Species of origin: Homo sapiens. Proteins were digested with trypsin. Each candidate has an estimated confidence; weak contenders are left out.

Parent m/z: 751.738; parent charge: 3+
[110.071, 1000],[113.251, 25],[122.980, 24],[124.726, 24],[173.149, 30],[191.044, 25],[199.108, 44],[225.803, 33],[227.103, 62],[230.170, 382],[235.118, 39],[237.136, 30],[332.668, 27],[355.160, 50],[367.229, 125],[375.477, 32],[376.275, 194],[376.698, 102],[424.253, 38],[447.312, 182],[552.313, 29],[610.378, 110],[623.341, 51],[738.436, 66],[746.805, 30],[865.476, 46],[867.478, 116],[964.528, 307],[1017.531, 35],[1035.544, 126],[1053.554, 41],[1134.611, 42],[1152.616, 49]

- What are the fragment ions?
  376.28 y1
447.31 y2
610.38 y3
738.44 y4
867.48 y5
964.53 y6
367.23 b1
424.25 b2
552.31 b4
623.34 b5
376.70 b6 2+
865.48 b7
1053.55 b9
1152.62 b10
1035.54 b9-H2O
1134.61 b10-H2O
199.11 int(PE-CO)
227.10 int(PE)
235.12 int(HP)
237.14 int(VH)
355.16 int(PEQ)
110.07 immonium H
230.17 cleaved tag

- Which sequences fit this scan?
  #1 [TMT6plex]-HGAGAEISTVHPEQYAK[TMT6plex], probability 99%

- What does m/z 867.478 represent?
  Peak at m/z 867.478, assigned y5: the last 5 residues (EQYAK), charge 1+.

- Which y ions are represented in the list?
  y1, y2, y3, y4, y5 and y6.